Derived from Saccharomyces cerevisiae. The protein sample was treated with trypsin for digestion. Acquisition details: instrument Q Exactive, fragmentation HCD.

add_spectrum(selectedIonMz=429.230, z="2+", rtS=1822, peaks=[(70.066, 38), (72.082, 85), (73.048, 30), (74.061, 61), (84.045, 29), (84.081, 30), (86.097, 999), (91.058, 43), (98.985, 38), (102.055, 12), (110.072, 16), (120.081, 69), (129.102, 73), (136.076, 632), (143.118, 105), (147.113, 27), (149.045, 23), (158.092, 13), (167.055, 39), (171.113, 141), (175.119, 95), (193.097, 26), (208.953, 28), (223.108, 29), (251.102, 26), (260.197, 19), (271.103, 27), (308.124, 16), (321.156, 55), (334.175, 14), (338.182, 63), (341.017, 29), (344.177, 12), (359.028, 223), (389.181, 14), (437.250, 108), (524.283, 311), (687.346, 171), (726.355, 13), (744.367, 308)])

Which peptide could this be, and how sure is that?
LGYSVYR, probability 0.99

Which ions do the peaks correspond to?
{"immonium L/I": 86.097, "immonium Y": 136.076, "y4": 524.283, "y6": 744.367, "y5": 687.346, "b2": 171.113, "y3": 437.250, "a2": 143.118, "y1": 175.119, "immonium V": 72.082, "y2": 338.182, "y2-NH3": 321.156, "int(YS-CO)": 223.108, "int(YS)": 251.102, "int(GYS)": 308.124, "b3": 334.175, "y6-H2O": 726.355, "y1-NH3": 158.092, "y5(2+)": 344.177}

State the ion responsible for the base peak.
Ion immonium L/I is the peak at m/z 86.097: the immonium ion of leucine or isoleucine.

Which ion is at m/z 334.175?
For m/z 334.175, the assignment is b3: the first 3 residues (LGY), charge 1+.

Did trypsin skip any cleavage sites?
It has none.